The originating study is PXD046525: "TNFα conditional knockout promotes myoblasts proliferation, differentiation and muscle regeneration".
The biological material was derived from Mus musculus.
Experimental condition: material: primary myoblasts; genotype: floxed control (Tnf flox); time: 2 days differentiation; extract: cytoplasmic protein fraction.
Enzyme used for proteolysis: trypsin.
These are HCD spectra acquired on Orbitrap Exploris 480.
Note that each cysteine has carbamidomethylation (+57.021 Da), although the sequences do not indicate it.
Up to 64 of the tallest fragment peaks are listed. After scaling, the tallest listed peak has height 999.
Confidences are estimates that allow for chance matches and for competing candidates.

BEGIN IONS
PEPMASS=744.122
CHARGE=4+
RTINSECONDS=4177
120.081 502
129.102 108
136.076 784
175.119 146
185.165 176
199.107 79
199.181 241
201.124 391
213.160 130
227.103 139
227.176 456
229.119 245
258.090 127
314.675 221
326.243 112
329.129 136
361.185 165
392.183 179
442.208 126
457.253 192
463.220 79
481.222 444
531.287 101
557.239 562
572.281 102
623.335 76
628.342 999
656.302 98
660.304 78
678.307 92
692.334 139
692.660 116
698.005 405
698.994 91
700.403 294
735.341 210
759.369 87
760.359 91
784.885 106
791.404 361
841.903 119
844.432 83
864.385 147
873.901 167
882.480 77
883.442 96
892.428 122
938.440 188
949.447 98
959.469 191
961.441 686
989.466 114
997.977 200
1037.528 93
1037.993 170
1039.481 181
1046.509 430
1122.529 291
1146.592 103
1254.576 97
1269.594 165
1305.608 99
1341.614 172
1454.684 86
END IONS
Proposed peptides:
1. LLVPCALDPPNTNCYVCASKPEVTVR (good, 90%)
Chemical formula: C128H209N35O40S3; Calculated monoisotopic mass: 2972.4558 Da; Explained intensity: 36%; Cleavages seen: 12 of 25; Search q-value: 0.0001; From protein: SUMO-activating enzyme subunit 2 (Uba2, Q9Z1F9); Neutral mass: 2972.459 Da; Order taken from the database: P4-D8, C14-Y15, C17-K20, P21-V25
Explained peaks:
immonium Y: 136.076
y1: 175.119
a2: 199.181
b2: 227.176
b3: 326.243
internal PCA: 329.129
internal PCALD: 557.239
y11^2: 623.335
y18^3: 698.005
y6: 700.403
y13^2: 784.885
y14^2: 841.903
b8: 882.480
y15^2: 892.428
y16^2: 949.447
y17-NH3^2: 989.466
y17^2: 997.977
y18-NH3^2: 1037.993
y18^2: 1046.509
y10: 1146.592
Likely interfering peptide: DLYANTVLSGGTTM(+15.99)YPGIADR, charge 3, m/z 744.36; its peaks: b2 229.119, y3 361.185, b3 392.183, b4 463.220, y5 531.287, y6 628.342, b6 678.307, y7 791.404, y8 938.440, y12 1254.576, y13 1341.614